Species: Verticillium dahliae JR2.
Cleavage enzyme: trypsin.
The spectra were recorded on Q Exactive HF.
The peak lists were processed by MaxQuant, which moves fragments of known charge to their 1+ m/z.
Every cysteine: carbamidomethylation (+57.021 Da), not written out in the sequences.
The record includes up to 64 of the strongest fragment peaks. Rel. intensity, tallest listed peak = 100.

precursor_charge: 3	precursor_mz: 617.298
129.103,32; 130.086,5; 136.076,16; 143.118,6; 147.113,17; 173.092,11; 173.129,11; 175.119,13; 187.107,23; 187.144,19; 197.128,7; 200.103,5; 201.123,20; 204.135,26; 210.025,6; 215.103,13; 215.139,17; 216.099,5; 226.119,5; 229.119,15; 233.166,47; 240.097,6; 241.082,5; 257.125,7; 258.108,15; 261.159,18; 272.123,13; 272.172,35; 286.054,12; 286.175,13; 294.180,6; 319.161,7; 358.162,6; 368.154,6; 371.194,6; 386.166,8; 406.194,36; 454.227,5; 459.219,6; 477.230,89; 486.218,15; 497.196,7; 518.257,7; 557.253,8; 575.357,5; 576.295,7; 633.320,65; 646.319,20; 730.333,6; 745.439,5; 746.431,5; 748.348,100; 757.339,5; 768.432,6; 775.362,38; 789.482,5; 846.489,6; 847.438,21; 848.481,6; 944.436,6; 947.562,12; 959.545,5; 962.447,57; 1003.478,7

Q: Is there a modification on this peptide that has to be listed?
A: None to report.

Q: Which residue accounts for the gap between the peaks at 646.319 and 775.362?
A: Difference 129.043, in line with glutamate (E) (residue mass 129.043).

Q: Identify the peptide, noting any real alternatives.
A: FIEGAQEIDVDGVASDGK
Conf.: secure

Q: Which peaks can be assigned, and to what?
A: [(748.348, "y8"), (477.230, "y5"), (633.320, "y7"), (962.447, "y10"), (233.166, "a2"), (775.362, "b7"), (406.194, "y4"), (129.103, "y1-H2O"), (204.135, "y2"), (187.107, "y2-NH3"), (646.319, "b6"), (201.123, "ID-CO internal"), (261.159, "b2"), (147.113, "y1"), (486.218, "QEID internal"), (229.119, "ID internal"), (258.108, "QE internal"), (215.103, "DV internal"), (272.123, "VDG internal"), (386.166, "EGAQ internal"), (319.161, "y3"), (518.257, "b5"), (576.295, "y6"), (257.125, "GAQ internal"), (1003.478, "b9"), (730.333, "y8-H2O"), (944.436, "y10-H2O"), (459.219, "y5-H2O"), (240.097, "QE-H2O internal"), (371.194, "QEI internal"), (358.162, "EID internal"), (130.086, "y1-NH3"), (200.103, "AQ internal")]